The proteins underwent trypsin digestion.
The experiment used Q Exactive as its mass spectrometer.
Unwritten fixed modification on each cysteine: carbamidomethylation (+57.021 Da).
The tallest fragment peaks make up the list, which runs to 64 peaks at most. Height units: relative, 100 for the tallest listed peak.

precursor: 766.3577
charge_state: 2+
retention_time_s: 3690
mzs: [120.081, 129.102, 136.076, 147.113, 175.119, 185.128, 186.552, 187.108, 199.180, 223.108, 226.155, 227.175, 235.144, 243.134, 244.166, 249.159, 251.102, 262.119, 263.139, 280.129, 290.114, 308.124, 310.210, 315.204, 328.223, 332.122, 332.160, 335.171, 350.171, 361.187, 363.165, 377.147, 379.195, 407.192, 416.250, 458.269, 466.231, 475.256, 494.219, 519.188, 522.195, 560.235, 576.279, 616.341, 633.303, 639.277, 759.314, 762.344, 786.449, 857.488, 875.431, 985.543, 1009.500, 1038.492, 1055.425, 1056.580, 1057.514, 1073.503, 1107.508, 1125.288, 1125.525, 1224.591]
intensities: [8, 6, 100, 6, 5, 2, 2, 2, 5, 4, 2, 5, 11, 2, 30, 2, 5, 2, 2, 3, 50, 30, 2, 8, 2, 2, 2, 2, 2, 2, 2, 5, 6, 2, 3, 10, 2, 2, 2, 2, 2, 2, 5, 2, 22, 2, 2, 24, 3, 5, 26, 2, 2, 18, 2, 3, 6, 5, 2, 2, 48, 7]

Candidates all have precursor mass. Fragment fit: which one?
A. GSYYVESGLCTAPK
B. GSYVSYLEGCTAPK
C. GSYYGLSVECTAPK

It's B: GSYVSYLEGCTAPK.

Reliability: 99%
Explained peaks: y1 +K at 147.11, y2 +P at 244.17, y3 +A at 315.20, y4 +T at 416.25, y5 +C at 576.28, y6 +G at 633.30, y7 +E at 762.34, y8 +L at 875.43, y9 +Y at 1038.49, y10 +S at 1125.53, y11 +V at 1224.59, b3 +GSY at 308.12, b4 +V at 407.19, b5 +S at 494.22, y1-H2O at 129.10, y2-H2O at 226.16, y10-H2O at 1107.51, b3-H2O at 290.11, b6-H2O at 639.28, a3 at 280.13, a4 at 379.20, a5 at 466.23, internal VS at 187.11, internal SY-CO at 223.11, internal YV-CO at 235.14, internal LE at 243.13, internal SY at 251.10, internal YV at 263.14, internal SYV-H2O at 332.16, internal SYV at 350.17, imm Y at 136.08